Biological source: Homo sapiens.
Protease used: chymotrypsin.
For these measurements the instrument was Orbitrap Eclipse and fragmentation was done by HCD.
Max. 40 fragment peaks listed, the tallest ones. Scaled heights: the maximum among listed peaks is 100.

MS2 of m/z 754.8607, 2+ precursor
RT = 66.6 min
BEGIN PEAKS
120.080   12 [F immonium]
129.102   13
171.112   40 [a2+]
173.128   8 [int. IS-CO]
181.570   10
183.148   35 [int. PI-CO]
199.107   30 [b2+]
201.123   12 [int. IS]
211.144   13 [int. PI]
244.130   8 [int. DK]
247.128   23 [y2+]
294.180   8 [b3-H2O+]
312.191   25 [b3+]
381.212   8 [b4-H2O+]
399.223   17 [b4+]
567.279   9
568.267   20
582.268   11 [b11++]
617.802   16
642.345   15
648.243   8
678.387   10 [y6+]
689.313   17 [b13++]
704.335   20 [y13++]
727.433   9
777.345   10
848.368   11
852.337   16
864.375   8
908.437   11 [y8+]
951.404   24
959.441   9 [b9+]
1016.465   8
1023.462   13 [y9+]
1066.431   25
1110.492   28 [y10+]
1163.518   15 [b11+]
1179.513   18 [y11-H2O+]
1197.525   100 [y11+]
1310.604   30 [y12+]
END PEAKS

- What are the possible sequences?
  TPISSDDDKGFVDL, probability 99%

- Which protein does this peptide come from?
  NADH-cytochrome b5 reductase 3 (CYB5R3, P00387), residues 95 to 108.

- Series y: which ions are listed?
  y2, y6, y8, y9, y10, y11, y12 and y13.

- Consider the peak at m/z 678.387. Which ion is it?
  The signal at m/z 678.387 corresponds to y6+, namely the last 6 residues (KGFVDL), charge 1+.